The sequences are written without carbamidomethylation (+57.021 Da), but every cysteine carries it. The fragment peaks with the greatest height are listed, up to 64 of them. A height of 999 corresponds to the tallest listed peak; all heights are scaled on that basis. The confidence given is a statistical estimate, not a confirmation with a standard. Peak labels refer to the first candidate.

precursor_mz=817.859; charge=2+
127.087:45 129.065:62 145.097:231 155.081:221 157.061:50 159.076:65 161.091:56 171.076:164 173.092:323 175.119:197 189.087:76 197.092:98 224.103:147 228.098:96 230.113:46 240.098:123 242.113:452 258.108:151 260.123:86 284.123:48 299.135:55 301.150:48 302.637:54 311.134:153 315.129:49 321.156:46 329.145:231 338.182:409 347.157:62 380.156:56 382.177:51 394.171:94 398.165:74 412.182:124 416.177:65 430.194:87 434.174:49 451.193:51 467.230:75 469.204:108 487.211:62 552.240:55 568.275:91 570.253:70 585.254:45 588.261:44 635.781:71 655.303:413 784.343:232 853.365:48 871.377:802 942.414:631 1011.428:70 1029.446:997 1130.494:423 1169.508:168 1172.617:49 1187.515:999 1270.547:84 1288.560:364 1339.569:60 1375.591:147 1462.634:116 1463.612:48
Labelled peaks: 175.119 [y1], 338.182 [y2], 568.275 [y4], 655.303 [y5], 784.343 [y6], 871.377 [y7], 942.414 [y8], 1029.446 [y9], 1130.494 [y10], 1187.515 [y11], 1288.560 [y12], 1375.591 [y13], 1462.634 [y14], 173.092 [b2], 260.123 [b3], 347.157 [b4], 321.156 [y2-NH3], 853.365 [y7-H2O], 1011.428 [y9-H2O], 1169.508 [y11-H2O], 585.254 [y11-H2O++], 1270.547 [y12-H2O], 635.781 [y12-H2O++], 155.081 [b2-H2O], 242.113 [b3-H2O], 329.145 [b4-H2O], 430.194 [b5-H2O], 487.211 [b6-H2O], 588.261 [b7-H2O], 145.097 [a2], 159.076 [TG internal], 161.091 [TS-CO internal], 171.076 [TS-H2O internal], 189.087 [TS internal]
Assignment: ATSSTGTSASESTEYR
Confidence: secure, 99%
Alternatives: n/a
Modifications: none
Monoisotopic mass: 1633.7067 Da
Bonds covered: 13 of 15
Protein match: Lamin (EmuJ_000973400, A0A068YFE8)

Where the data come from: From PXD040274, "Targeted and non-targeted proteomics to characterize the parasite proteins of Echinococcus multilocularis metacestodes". The sample originates from Echinococcus multilocularis. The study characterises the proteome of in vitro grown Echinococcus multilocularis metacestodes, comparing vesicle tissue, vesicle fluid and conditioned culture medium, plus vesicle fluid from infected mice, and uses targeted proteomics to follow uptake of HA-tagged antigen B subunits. Sample details: material: metacestode vesicle tissue; method: nanoLC C18, Q Exactive, data-dependent label-free. Digestion protease: trypsin. Fragment ions were generated by HCD.